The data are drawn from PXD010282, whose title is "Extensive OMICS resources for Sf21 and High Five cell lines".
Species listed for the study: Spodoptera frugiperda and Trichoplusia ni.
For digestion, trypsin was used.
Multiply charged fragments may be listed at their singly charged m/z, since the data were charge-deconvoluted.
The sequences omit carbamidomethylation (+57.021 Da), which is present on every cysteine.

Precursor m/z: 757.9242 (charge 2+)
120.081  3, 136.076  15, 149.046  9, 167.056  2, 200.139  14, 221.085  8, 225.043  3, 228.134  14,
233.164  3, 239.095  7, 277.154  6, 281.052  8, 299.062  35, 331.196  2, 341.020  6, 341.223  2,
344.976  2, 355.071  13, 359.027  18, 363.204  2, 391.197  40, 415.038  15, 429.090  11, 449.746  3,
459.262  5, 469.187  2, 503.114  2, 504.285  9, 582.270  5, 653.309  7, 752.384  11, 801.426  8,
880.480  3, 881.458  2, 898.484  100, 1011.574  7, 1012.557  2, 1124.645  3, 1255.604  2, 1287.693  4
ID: NLYLLPPCNLAVK 0.90
PTMs: only the fixed ones
Molecular formula: C70H115N17O18S
Share of listed intensity explained: 58%
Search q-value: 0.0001
Protein: Uncharacterized protein LOC113499402 (LOC113499402, A0A7E5W4Y8)
Protein positions: 269-281
Neutral mass: 1513.834 Da
Fragment annotation:
120.081  3 "?", 136.076  15 "immonium Y", 149.046  9 "?", 167.056  2 "?", 200.139  14 "a2", 221.085  8 "?", 225.043  3 "?", 228.134  14 "b2",
233.164  3 "?", 239.095  7 "?", 277.154  6 "int LY", 281.052  8 "?", 299.062  35 "?", 331.196  2 "?", 341.020  6 "?", 341.223  2 "?",
344.976  2 "?", 355.071  13 "?", 359.027  18 "?", 363.204  2 "a3", 391.197  40 "b3", 415.038  15 "?", 429.090  11 "?", 449.746  3 "y8++",
459.262  5 "?", 469.187  2 "int PPCN", 503.114  2 "?", 504.285  9 "b4", 582.270  5 "int PPCNL", 653.309  7 "int PPCNLA", 752.384  11 "?", 801.426  8 "y7",
880.480  3 "?", 881.458  2 "y8-NH3", 898.484  100 "y8", 1011.574  7 "y9", 1012.557  2 "?", 1124.645  3 "y10", 1255.604  2 "?", 1287.693  4 "y11"